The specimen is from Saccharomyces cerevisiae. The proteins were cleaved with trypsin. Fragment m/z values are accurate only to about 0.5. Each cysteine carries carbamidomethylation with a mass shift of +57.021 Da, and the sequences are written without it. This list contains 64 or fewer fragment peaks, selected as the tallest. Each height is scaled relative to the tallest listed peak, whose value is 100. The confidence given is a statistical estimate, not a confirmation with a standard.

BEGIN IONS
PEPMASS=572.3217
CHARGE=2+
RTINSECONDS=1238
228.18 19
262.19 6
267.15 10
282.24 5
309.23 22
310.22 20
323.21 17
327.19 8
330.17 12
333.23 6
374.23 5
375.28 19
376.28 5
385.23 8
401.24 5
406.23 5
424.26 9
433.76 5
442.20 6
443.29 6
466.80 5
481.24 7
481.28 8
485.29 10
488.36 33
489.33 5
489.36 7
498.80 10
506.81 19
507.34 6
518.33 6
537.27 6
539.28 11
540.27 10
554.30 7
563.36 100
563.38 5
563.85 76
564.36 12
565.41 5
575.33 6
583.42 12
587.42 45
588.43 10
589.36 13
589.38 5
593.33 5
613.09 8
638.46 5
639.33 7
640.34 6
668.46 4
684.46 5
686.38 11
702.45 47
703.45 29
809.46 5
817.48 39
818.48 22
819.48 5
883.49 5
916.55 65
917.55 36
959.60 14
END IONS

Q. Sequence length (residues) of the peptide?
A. Length: 10 residues.

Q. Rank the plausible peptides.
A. QVVDDVLSRL
Confidence: 99%

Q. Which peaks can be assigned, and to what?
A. 375.28 y3; 488.36 y4; 587.42 y5; 702.45 y6; 817.48 y7; 916.55 y8; 228.18 b2; 327.19 b3; 442.20 b4; 506.81 b9++; 684.46 y6-H2O; 309.23 b3-H2O; 424.26 b4-H2O; 539.28 b5-H2O; 639.33 b6-NH3; 563.36 p-H2O++; 376.28 y3 iso1; 489.33 y4 iso1; 588.43 y5 iso1; 818.48 y7 iso1; 917.55 y8 iso1

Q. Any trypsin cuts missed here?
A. 1 skipped, after R9.

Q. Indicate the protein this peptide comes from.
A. Homoisocitrate dehydrogenase, mitochondrial (LYS12, P40495), residues 362 to 371.

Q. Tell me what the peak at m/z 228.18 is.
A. At m/z 228.18: b2, corresponding to the first 2 residues (QV), charge 1+.